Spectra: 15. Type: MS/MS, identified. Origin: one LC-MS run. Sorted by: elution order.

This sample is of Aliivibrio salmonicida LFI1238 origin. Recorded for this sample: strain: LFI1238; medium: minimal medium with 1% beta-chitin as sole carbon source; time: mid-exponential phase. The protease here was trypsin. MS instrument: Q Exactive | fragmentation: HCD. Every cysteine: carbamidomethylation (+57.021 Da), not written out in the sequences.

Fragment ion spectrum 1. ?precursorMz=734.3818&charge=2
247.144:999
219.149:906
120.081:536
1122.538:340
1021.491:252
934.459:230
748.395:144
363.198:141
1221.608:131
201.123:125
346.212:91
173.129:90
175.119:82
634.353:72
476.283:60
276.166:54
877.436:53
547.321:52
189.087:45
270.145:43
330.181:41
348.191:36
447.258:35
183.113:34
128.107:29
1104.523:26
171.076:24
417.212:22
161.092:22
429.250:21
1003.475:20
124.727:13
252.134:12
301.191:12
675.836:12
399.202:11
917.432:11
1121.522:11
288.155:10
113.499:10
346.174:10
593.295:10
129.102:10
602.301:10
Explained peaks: {"y1": 175.119, "y2": 276.166, "y3": 363.198, "y4": 476.283, "y5": 547.321, "y6": 634.353, "y7": 748.395, "y8": 877.436, "y9": 934.459, "y10": 1021.491, "y11": 1122.538, "y12": 1221.608, "b2": 247.144, "b3": 346.212, "b4": 447.258, "y3-NH3": 346.174, "y9-NH3": 917.432, "y10-H2O": 1003.475, "y11-H2O": 1104.523, "y12-H2O++": 602.301, "y13-H2O++": 675.836, "b4-H2O": 429.250, "a2": 219.149, "int(TS-CO)": 161.092, "int(TS-H2O)": 171.076, "int(VT-CO)": 173.129, "int(VT-H2O)": 183.113, "int(TS)": 189.087, "int(VT)": 201.123, "int(VTS-H2O)": 270.145, "int(VTS)": 288.155, "int(FVT-H2O)": 330.181, "int(FVT)": 348.191, "immonium F": 120.081}
Interpretation: VFVTSGENSALSTR [probable, 90%]
Chemical formula: C62H102N18O23
Theoretical neutral mass: 1466.7365 Da
Species: Aliivibrio salmonicida

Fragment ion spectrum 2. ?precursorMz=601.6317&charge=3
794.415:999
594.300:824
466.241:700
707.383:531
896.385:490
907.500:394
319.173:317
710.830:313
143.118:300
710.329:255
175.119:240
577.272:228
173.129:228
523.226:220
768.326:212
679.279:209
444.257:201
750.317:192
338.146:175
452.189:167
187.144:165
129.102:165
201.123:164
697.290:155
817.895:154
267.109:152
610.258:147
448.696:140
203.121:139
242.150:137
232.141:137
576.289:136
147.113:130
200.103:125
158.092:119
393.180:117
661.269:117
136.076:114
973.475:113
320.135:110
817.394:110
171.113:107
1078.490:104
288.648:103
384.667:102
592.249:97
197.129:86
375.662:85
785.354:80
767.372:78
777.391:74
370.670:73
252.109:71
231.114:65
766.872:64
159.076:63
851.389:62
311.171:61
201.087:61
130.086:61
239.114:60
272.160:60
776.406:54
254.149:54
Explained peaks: {"y1": 175.119, "y2": 232.141, "y3": 319.173, "y4": 466.241, "y5": 594.300, "y6": 707.383, "y7": 794.415, "y8": 907.500, "b2": 201.087, "b3": 338.146, "b4": 452.189, "b5": 523.226, "b6": 610.258, "b7": 697.290, "b8": 768.326, "b8++": 384.667, "b9": 896.385, "b9++": 448.696, "y1-NH3": 158.092, "y5-H2O": 576.289, "y5-NH3": 577.272, "y5-H2O++": 288.648, "y7-H2O": 776.406, "y7-NH3": 777.391, "b3-H2O": 320.135, "b6-H2O": 592.249, "b7-H2O": 679.279, "b8-H2O": 750.317, "b8-H2O++": 375.662, "b11-H2O": 1078.490, "int(AS)": 159.076, "int(LS-CO)": 173.129, "int(AQ)": 200.103, "int(LS)": 201.123, "int(EH-CO)": 239.114, "int(QL)": 242.150, "int(HN)": 252.109, "int(EH)": 267.109}
Interpretation: AEHNASSAQLSLQFSGR [secure, 99%]
Chemical formula: C75H119N25O27
Theoretical neutral mass: 1801.8707 Da
Species: Aliivibrio salmonicida

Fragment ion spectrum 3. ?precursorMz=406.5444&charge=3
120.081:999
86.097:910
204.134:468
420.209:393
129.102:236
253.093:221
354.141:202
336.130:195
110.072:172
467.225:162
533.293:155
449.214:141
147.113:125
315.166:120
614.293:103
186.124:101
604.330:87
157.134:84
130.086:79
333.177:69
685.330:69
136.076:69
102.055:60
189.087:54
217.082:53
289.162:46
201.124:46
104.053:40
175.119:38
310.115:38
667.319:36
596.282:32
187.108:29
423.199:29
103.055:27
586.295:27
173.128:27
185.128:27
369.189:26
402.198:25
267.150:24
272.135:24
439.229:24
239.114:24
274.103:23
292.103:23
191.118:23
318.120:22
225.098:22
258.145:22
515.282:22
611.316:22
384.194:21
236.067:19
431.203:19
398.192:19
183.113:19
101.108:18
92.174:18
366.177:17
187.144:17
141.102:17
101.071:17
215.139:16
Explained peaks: {"y1": 147.113, "y2": 204.134, "y3": 333.177, "y4": 420.209, "y5": 533.293, "y5++": 267.150, "y6": 604.330, "b2": 253.093, "b3": 354.141, "b4": 467.225, "b5": 614.293, "b6": 685.330, "y1-H2O": 129.102, "y1-NH3": 130.086, "y2-H2O": 186.124, "y2-NH3": 187.108, "y3-H2O": 315.166, "y4-H2O": 402.198, "y5-H2O": 515.282, "y5-H2O++": 258.145, "b3-H2O": 336.130, "b4-H2O": 449.214, "b5-H2O": 596.282, "b6-H2O": 667.319, "a2": 225.098, "a4": 439.229, "a5": 586.295, "int(AL-CO)": 157.134, "int(LS-CO)": 173.128, "int(LS-H2O)": 183.113, "int(AL)": 185.128, "int(TL-CO)": 187.144, "int(SE-CO)": 189.087, "int(LS)": 201.124, "int(TL)": 215.139, "int(SE)": 217.082, "int(HT)": 239.114, "int(SEG)": 274.103, "immonium L/I": 86.097, "immonium K": 101.108, "immonium E": 102.055, "immonium H": 110.072, "immonium F": 120.081}
Interpretation: DHTLFALSEGK [secure, 99%]
Chemical formula: C54H84N14O18
Theoretical neutral mass: 1216.6088 Da
Species: Aliivibrio salmonicida

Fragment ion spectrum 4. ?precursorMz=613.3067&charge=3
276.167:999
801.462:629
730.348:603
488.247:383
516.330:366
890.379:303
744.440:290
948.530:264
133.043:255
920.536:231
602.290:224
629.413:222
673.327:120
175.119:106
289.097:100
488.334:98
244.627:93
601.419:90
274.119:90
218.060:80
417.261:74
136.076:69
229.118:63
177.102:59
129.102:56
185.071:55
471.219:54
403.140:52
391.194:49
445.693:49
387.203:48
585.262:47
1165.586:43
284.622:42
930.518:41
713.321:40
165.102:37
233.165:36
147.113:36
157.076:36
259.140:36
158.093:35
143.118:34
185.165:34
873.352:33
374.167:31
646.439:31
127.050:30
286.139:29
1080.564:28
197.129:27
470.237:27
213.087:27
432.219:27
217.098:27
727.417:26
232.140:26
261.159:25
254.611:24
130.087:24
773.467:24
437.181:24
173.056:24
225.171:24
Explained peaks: {"y1": 175.119, "y2": 276.167, "y3": 391.194, "y4": 488.247, "y4++": 244.627, "y5": 602.290, "y6": 673.327, "y7": 730.348, "y8": 890.379, "y8++": 445.693, "b3": 417.261, "b4": 516.330, "b5": 629.413, "b6": 744.440, "b7": 801.462, "b8": 948.530, "b10": 1165.586, "y1-NH3": 158.093, "y2-NH3": 259.140, "y3-NH3": 374.167, "y4-H2O": 470.237, "y4-NH3": 471.219, "y5-NH3": 585.262, "y7-NH3": 713.321, "y8-NH3": 873.352, "y8-NH3++": 437.181, "b6-NH3": 727.417, "b8-H2O": 930.518, "a4": 488.334, "a5": 601.419, "a7": 773.467, "a8": 920.536, "int(DG)": 173.056, "int(PD)": 213.087, "int(CG)": 218.060, "int(ID)": 229.118, "int(LF-CO)": 233.165, "int(LF)": 261.159, "int(IDG)": 286.139, "int(CGA)": 289.097, "int(CGAN)": 403.140, "immonium C(cam)": 133.043}
Interpretation: RLFVIDGFCGANPDTR [secure, 99%]
Chemical formula: C80H124N24O24S
Theoretical neutral mass: 1836.8941 Da
Species: Aliivibrio salmonicida

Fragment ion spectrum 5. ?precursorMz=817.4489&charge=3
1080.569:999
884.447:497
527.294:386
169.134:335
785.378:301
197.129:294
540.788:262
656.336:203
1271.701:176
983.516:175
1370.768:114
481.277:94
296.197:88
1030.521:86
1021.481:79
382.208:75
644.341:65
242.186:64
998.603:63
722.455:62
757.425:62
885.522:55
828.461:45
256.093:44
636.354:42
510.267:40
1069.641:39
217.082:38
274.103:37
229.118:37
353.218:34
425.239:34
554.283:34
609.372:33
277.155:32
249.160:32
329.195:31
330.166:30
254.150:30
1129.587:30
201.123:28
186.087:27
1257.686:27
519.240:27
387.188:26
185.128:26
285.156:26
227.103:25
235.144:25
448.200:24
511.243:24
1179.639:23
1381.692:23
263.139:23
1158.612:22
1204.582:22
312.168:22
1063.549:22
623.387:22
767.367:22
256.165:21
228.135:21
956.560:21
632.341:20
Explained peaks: {"y3": 329.195, "y5": 527.294, "y6": 656.336, "y7": 785.378, "y8": 884.447, "y9": 983.516, "y10": 1080.569, "y10++": 540.788, "y11": 1179.639, "y13": 1381.692, "b2": 242.186, "b6": 623.387, "b7": 722.455, "b8": 885.522, "b9": 998.603, "b10": 1069.641, "b12": 1271.701, "b12++": 636.354, "b13": 1370.768, "y3-NH3": 312.168, "y5-NH3": 510.267, "y7-H2O": 767.367, "y10-NH3": 1063.549, "b7-NH3++": 353.218, "int(PV-CO)": 169.134, "int(LA)": 185.128, "int(GQ)": 186.087, "int(PV)": 197.129, "int(VE-CO)": 201.123, "int(EP)": 227.103, "int(QV)": 228.135, "int(VE)": 229.118, "int(VY-CO)": 235.144, "int(YL-CO)": 249.160, "int(PVG)": 254.150, "int(ASD-H2O)": 256.093, "int(VY)": 263.139, "int(ASD)": 274.103, "int(YL)": 277.155, "int(VGQ)": 285.156, "int(VPV)": 296.197, "int(PVGQ)": 382.208, "int(LASD)": 387.188, "int(PVVE)": 425.239, "int(PVGQV)": 481.277, "int(PVVEE)": 554.283, "int(PVGQVY)": 644.341}
Interpretation: IKPVGQVYLASDVPVVEEPTGPR [secure, 99%]
Chemical formula: C111H180N28O34
Theoretical neutral mass: 2449.3217 Da
Species: Aliivibrio salmonicida

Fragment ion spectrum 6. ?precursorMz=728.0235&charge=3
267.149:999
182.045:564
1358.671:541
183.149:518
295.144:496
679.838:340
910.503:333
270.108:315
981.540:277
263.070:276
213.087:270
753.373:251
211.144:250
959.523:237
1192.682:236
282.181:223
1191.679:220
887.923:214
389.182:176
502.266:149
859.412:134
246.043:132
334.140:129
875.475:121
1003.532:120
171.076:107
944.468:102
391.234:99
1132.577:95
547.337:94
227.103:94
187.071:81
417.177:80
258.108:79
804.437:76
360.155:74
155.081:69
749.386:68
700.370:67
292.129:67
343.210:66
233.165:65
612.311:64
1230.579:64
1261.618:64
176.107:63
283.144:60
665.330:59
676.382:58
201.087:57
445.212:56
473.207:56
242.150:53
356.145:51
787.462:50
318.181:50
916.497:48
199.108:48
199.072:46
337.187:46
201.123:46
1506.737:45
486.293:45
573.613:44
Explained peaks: {"y3": 391.234, "y4": 547.337, "y5": 676.382, "y6": 804.437, "y7": 875.475, "y8": 1003.532, "y8++": 502.266, "y9": 1132.577, "y10": 1261.618, "y11": 1358.671, "y11++": 679.838, "y12++": 753.373, "y14++": 859.412, "y15++": 887.923, "y16++": 944.468, "b2": 295.144, "a2": 267.149, "int(GPD)": 270.108, "int(FLG)": 318.181, "int(PEE)": 356.145, "int(PDF)": 360.155, "int(GPDF)": 417.177}
Interpretation: FFLGPDFPEEQAQERPFK [secure, 99%]
Chemical formula: C103H144N24O29
Theoretical neutral mass: 2181.0531 Da
Species: Aliivibrio salmonicida

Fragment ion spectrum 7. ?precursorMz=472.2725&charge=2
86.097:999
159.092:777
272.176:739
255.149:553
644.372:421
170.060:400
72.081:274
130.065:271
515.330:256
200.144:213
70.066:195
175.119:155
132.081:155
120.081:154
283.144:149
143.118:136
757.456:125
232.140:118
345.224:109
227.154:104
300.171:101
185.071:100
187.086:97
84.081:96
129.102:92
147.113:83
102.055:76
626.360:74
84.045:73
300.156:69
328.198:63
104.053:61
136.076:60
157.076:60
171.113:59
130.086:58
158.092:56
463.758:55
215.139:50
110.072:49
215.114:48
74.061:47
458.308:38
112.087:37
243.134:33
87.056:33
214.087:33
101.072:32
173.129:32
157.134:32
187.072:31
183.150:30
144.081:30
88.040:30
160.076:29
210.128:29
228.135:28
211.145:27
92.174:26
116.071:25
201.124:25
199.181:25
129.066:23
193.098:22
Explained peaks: {"y1": 175.119, "y2": 232.140, "y3": 345.224, "y4": 458.308, "y5": 515.330, "y6": 644.372, "y7": 757.456, "b2": 300.171, "y1-NH3": 158.092, "y2-NH3": 215.114, "y3-NH3": 328.198, "y6-H2O": 626.360, "a2": 272.176, "parent-NH3++": 463.758, "int(GI-CO)": 143.118, "int(GI)": 171.113, "int(EG)": 187.072, "int(LE-CO)": 215.139, "int(LE)": 243.134, "int(LEG)": 300.156, "immonium E-H2O": 84.045, "immonium L/I": 86.097, "immonium E": 102.055, "immonium R-NH3": 112.087, "immonium W": 159.092}
Interpretation: WLEGILGR [secure, 99%]
Chemical formula: C44H70N12O11
Theoretical neutral mass: 942.5287 Da
Species: Aliivibrio salmonicida

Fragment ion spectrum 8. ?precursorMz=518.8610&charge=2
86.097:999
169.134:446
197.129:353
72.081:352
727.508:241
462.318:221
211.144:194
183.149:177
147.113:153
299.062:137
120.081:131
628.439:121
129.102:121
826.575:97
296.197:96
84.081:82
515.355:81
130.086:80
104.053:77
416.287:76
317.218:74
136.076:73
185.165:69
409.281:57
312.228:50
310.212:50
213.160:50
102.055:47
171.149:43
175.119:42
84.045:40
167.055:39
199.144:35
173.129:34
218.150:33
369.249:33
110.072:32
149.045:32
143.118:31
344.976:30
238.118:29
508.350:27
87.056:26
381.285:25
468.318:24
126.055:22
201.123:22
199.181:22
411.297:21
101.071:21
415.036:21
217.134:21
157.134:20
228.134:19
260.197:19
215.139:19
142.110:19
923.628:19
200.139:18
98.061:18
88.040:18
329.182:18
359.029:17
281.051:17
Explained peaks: {"y1": 147.113, "y2": 260.197, "y3": 317.218, "y4": 416.287, "y5": 515.355, "y6": 628.439, "y7": 727.508, "y8": 826.575, "y9": 923.628, "y9++": 462.318, "b2": 211.144, "b3": 310.212, "b4": 409.281, "y1-H2O": 129.102, "y1-NH3": 130.086, "a2": 183.149, "a4": 381.285, "int(PV-CO)": 169.134, "int(VV-CO)": 171.149, "int(VL-CO)": 185.165, "int(PV)": 197.129, "int(VV)": 199.144, "int(VL)": 213.160, "int(PVV)": 296.197, "int(VVL)": 312.228, "int(LVVG)": 369.249, "int(VVLV)": 411.297, "int(PVVLV)": 508.350, "immonium V": 72.081, "immonium K-NH3": 84.081, "immonium L/I": 86.097}
Interpretation: LPVVLVVGIK [secure, 99%]
Chemical formula: C51H93N11O11
Theoretical neutral mass: 1035.7056 Da
Species: Aliivibrio salmonicida

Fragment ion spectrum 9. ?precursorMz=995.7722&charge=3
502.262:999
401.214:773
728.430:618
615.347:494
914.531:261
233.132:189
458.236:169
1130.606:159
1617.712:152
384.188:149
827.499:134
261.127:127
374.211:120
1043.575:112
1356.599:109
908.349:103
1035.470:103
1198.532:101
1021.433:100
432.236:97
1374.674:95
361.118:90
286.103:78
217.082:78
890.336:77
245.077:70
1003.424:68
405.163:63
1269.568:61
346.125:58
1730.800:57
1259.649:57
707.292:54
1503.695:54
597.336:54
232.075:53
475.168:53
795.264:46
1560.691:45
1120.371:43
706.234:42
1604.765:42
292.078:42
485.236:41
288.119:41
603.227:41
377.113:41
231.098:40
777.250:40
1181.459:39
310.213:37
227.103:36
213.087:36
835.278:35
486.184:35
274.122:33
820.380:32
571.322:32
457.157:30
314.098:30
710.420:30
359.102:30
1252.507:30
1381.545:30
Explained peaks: {"y3": 401.214, "y4": 502.262, "y5": 615.347, "y6": 728.430, "y7": 827.499, "y8": 914.531, "y9": 1043.575, "y10": 1130.606, "y11": 1259.649, "y12": 1374.674, "y14": 1604.765, "b3": 288.119, "b7": 795.264, "b8": 908.349, "b9": 1021.433, "b10": 1181.459, "b11": 1252.507, "b12": 1381.545, "y3-NH3": 384.188, "y4-NH3": 485.236, "y5-H2O": 597.336, "y6-H2O": 710.420, "b5-H2O": 486.184, "b7-H2O": 777.250, "b8-H2O": 890.336, "b9-H2O": 1003.424, "int(ET-H2O)": 213.087, "int(SE)": 217.082, "int(PE)": 227.103, "int(ET)": 231.098, "int(CA)": 232.075, "int(ED)": 245.077, "int(LC)": 274.122, "int(CM)": 292.078, "int(TED)": 346.125, "int(SEC-H2O)": 359.102, "int(CAE)": 361.118, "int(SEC)": 377.113, "int(CML)": 405.163, "int(ETED)": 475.168}
Interpretation: GETSECMLLCAETEDESESVLLTPER [secure, 99%]
Chemical formula: C120H197N31O51S3
Theoretical neutral mass: 2984.2937 Da
Species: Aliivibrio salmonicida
Further peaks fit a co-eluting peptide: M(ox)IIGGFSAYSQICDWAR (2+, m/z 995.96): b2 261.127, b3 374.211, y3 432.236, y5 707.292, y6 820.380, y8 1035.470, y9 1198.532, y10 1269.568, y11 1356.599, y13 1560.691, y14 1617.712, y15 1730.800

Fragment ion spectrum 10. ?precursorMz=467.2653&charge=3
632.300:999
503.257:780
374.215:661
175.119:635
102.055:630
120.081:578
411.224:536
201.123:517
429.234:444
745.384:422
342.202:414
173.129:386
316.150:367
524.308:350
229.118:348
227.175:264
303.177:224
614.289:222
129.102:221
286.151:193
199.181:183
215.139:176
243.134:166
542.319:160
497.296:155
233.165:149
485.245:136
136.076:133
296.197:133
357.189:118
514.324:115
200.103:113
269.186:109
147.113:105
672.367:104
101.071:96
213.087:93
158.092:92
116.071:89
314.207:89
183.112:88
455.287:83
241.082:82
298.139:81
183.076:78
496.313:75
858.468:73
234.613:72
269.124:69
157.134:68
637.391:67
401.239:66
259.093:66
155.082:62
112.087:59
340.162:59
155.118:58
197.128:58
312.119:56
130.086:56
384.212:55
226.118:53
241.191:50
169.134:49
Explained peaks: {"y1": 175.119, "y2": 303.177, "y3": 374.215, "y4": 503.257, "y5": 632.300, "y6": 745.384, "y7": 858.468, "b2": 201.123, "b3": 314.207, "b4": 429.234, "b5": 542.319, "y1-NH3": 158.092, "y2-NH3": 286.151, "y3-NH3": 357.189, "y4-H2O": 485.245, "y5-H2O": 614.289, "b2-H2O": 183.112, "b3-H2O": 296.197, "b4-H2O": 411.224, "b5-H2O": 524.308, "b6-H2O": 637.391, "a2": 173.129, "a4": 401.239, "a5": 514.324, "int(LL-CO)": 199.181, "int(AQ)": 200.103, "int(LE-CO)": 215.139, "int(LL)": 227.175, "int(ID)": 229.118, "int(EE-H2O)": 241.082, "int(LE)": 243.134, "int(EE)": 259.093, "int(SID-H2O)": 298.139, "int(SID)": 316.150, "int(IDL)": 342.202, "int(IDLL)": 455.287, "immonium Q": 101.071, "immonium E": 102.055, "immonium R-NH3": 112.087}
Interpretation: LSIDLLLEEAQR [secure, 99%]
Chemical formula: C61H106N16O21
Theoretical neutral mass: 1398.7718 Da
Species: Aliivibrio salmonicida

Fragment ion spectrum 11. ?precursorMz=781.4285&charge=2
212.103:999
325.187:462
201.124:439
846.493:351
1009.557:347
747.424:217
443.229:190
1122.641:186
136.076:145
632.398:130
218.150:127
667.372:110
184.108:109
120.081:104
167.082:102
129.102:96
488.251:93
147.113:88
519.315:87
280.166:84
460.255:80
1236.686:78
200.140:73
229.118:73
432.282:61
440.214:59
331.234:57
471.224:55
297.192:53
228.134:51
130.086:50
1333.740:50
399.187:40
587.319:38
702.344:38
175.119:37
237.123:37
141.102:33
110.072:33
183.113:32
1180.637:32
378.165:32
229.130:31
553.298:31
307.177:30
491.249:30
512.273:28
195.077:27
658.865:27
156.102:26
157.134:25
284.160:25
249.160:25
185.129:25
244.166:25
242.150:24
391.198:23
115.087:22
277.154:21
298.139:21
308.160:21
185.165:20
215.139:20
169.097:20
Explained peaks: {"y1": 147.113, "y2": 218.150, "y3": 331.234, "y4": 432.282, "y5": 519.315, "y6": 632.398, "y7": 747.424, "y8": 846.493, "y9": 1009.557, "y10": 1122.641, "y11": 1236.686, "y12": 1333.740, "y12++": 667.372, "b2": 229.118, "b4": 440.214, "b5": 553.298, "y1-H2O": 129.102, "y1-NH3": 130.086, "y2-H2O": 200.140, "y12-NH3++": 658.865, "b3-H2O": 308.160, "a2": 201.124, "int(IA-CO)": 157.134, "int(PN-CO)": 184.108, "int(IA)": 185.129, "int(PN)": 212.103, "int(TI)": 215.139, "int(NL)": 228.134, "int(LY-CO)": 249.160, "int(LY)": 277.154, "int(IPN)": 325.187, "int(YVD)": 378.165, "int(NLY)": 391.198, "int(PNLY)": 488.251, "int(LYVD)": 491.249, "int(PNLYV)": 587.319, "int(PNLYVD)": 702.344, "immonium Y": 136.076}
Interpretation: DIPNLYVDLSTIAK [secure, 99%]
Chemical formula: C71H116N16O23
Theoretical neutral mass: 1560.8399 Da
Species: Aliivibrio salmonicida

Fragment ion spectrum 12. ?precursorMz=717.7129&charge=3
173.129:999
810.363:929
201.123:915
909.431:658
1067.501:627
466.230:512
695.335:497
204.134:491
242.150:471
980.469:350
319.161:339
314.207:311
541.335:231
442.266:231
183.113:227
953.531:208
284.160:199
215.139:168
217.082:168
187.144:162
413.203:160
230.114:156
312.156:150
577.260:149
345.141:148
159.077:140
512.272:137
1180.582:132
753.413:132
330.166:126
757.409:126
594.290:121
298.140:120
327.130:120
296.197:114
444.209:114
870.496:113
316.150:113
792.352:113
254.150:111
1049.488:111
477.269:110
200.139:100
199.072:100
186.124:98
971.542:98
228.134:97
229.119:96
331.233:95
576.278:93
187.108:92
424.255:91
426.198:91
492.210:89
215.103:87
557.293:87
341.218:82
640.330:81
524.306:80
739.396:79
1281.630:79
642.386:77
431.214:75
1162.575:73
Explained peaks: {"y2": 204.134, "y3": 319.161, "y4": 466.230, "y5": 594.290, "y6": 695.335, "y7": 810.363, "y8": 909.431, "y9": 980.469, "y10": 1067.501, "y11": 1180.582, "y12": 1281.630, "b2": 201.123, "b3": 314.207, "b4": 442.266, "b5": 541.335, "b6": 642.386, "b7": 757.409, "b8": 870.496, "b9": 971.542, "y2-H2O": 186.124, "y2-NH3": 187.108, "y5-H2O": 576.278, "y5-NH3": 577.260, "y7-H2O": 792.352, "y10-H2O": 1049.488, "y11-H2O": 1162.575, "b2-H2O": 183.113, "b3-H2O": 296.197, "b4-H2O": 424.255, "b5-NH3": 524.306, "b7-H2O": 739.396, "b9-H2O": 953.531, "a2": 173.129, "int(SA)": 159.077, "int(LT-CO)": 187.144, "int(TD-H2O)": 199.072, "int(QV-CO)": 200.139, "int(VD)": 215.103, "int(LT)": 215.139, "int(TD)": 217.082, "int(QV)": 228.134, "int(DL)": 229.119, "int(TQ)": 230.114, "int(LQ)": 242.150, "int(VTD-H2O)": 298.140, "int(TDL-H2O)": 312.156, "int(VTD)": 316.150, "int(DTQ-H2O)": 327.130, "int(TDL)": 330.166, "int(LQV)": 341.218, "int(DTQ)": 345.141, "int(TDLT)": 431.214, "int(QVTD)": 444.209, "int(DTQF)": 492.210}
Interpretation: SLLQVTDLTLSAVDTQFDGK [secure, 99%]
Chemical formula: C94H155N23O34
Theoretical neutral mass: 2150.1107 Da
Species: Aliivibrio salmonicida

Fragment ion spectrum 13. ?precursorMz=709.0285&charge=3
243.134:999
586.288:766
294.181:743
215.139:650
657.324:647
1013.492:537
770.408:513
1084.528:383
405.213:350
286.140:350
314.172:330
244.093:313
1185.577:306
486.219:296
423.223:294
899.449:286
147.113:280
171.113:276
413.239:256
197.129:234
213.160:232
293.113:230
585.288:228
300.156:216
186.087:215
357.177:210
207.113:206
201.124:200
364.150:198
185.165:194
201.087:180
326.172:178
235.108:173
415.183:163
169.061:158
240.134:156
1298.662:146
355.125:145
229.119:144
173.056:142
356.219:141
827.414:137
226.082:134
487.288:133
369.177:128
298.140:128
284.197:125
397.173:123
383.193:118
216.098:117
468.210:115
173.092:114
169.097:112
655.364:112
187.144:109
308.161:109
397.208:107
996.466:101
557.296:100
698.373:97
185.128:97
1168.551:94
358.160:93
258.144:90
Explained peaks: {"y1": 147.113, "y2": 294.181, "y3": 423.223, "y4": 586.288, "y5": 657.324, "y6": 770.408, "y7": 899.449, "y8": 1013.492, "y9": 1084.528, "y10": 1185.577, "y11": 1298.662, "b2": 173.056, "b3": 286.140, "b4": 415.183, "b5": 486.219, "b6": 585.288, "b7": 698.373, "b8": 827.414, "y3-H2O": 405.213, "y8-NH3": 996.466, "y10-NH3": 1168.551, "b4-H2O": 397.173, "b5-H2O": 468.210, "a3": 258.144, "a6": 557.296, "int(AV)": 171.113, "int(TA)": 173.092, "int(LA)": 185.128, "int(VL-CO)": 185.165, "int(AN)": 186.087, "int(LT-CO)": 187.144, "int(LT-H2O)": 197.129, "int(EA)": 201.087, "int(DL-CO)": 201.124, "int(AY-CO)": 207.113, "int(VL)": 213.160, "int(LT)": 215.139, "int(NE-CO)": 216.098, "int(NE-H2O)": 226.082, "int(DL)": 229.119, "int(AY)": 235.108, "int(LE)": 243.134, "int(NE)": 244.093, "int(AVL)": 284.197, "int(YE)": 293.113, "int(EAV)": 300.156, "int(LEA)": 314.172, "int(LEL)": 356.219, "int(NEL)": 357.177, "int(DLE)": 358.160, "int(AYE)": 364.150, "int(LEAV)": 413.239}
Interpretation: GDLEAVLELTANELAYEFK [secure, 99%]
Chemical formula: C96H149N21O33
Theoretical neutral mass: 2124.0627 Da
Species: Aliivibrio salmonicida

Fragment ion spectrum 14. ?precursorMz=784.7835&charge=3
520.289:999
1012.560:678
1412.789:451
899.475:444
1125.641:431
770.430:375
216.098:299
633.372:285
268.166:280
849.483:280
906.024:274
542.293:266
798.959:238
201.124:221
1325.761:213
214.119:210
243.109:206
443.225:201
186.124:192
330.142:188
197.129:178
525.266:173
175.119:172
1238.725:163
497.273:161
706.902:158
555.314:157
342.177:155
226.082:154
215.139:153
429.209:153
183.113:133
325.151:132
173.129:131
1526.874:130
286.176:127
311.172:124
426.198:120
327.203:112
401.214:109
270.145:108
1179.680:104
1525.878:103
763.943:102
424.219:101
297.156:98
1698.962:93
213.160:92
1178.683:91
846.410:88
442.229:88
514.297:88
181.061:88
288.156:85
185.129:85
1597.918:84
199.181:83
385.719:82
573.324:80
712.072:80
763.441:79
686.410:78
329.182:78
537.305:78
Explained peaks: {"y1": 175.119, "y4": 520.289, "y5": 633.372, "y6": 770.430, "y6++": 385.719, "y7": 899.475, "y8": 1012.560, "y9": 1125.641, "y10": 1238.725, "y11": 1325.761, "y12": 1412.789, "y12++": 706.902, "y13": 1525.878, "y13++": 763.441, "y14++": 798.959, "y15++": 849.483, "y16++": 906.024, "b2": 201.124, "b3": 329.182, "b4": 443.225, "b5": 542.293, "b2-H2O": 183.113, "b3-H2O": 311.172, "b4-NH3": 426.198, "b5-NH3": 525.266, "a2": 173.129, "a5": 514.297, "int(AI)": 185.129, "int(NV-CO)": 186.124, "int(IT-H2O)": 197.129, "int(VI)": 213.160, "int(NV)": 214.119, "int(IT)": 215.139, "int(SQ)": 216.098, "int(QN)": 243.109, "int(ITA-H2O)": 268.166, "int(ISS-H2O)": 270.145, "int(ITA)": 286.176, "int(ISS)": 288.156, "int(NVI)": 327.203, "int(SQN)": 330.142, "int(QNV)": 342.177, "int(SQNV)": 429.209, "y13++ isotope": 763.943, "y13 isotope": 1526.874}
Interpretation: LSQNVITAISSLILEHLPFTR [secure, 99%]
Chemical formula: C107H178N28O31
Theoretical neutral mass: 2351.3213 Da
Species: Aliivibrio salmonicida

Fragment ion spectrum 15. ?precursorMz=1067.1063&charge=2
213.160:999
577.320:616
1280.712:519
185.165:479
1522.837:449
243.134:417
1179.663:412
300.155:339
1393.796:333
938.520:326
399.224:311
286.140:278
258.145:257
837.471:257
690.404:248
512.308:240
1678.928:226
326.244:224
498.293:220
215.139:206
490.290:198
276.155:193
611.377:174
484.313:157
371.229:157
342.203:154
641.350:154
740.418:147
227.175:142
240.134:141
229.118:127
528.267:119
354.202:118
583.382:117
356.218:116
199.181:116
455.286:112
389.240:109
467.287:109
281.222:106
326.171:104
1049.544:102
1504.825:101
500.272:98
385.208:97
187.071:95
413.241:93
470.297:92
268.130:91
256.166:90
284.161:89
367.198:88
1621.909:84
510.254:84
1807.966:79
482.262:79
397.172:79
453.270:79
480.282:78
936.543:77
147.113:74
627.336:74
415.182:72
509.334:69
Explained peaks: {"y1": 147.113, "y2": 276.155, "y3": 389.240, "y4": 490.290, "y5": 577.320, "y6": 690.404, "y7": 837.471, "y8": 938.520, "y10": 1179.663, "y11": 1280.712, "y12": 1393.796, "y13": 1522.837, "y14": 1621.909, "y15": 1678.928, "y16": 1807.966, "b2": 213.160, "b3": 326.244, "b4": 455.286, "b5": 512.308, "b6": 611.377, "b7": 740.418, "y2-H2O": 258.145, "y3-H2O": 371.229, "y9-NH3": 1049.544, "y13-H2O": 1504.825, "b9-H2O": 936.543, "a2": 185.165, "a5": 484.313, "a6": 583.382, "int(EG)": 187.071, "int(LL-CO)": 199.181, "int(LT)": 215.139, "int(LL)": 227.175, "int(VE)": 229.118, "int(LE)": 243.134, "int(EGV-H2O)": 268.130, "int(EGV)": 286.140, "int(LEG)": 300.155, "int(VEL)": 342.203, "int(LLE)": 356.218, "int(LEGV)": 399.224, "int(LLEG)": 413.241, "int(EGVE)": 415.182}
Interpretation: VLLEGVELTLQTFISTIEK [secure, 99%]
Chemical formula: C98H165N21O31
Theoretical neutral mass: 2132.1980 Da
Species: Aliivibrio salmonicida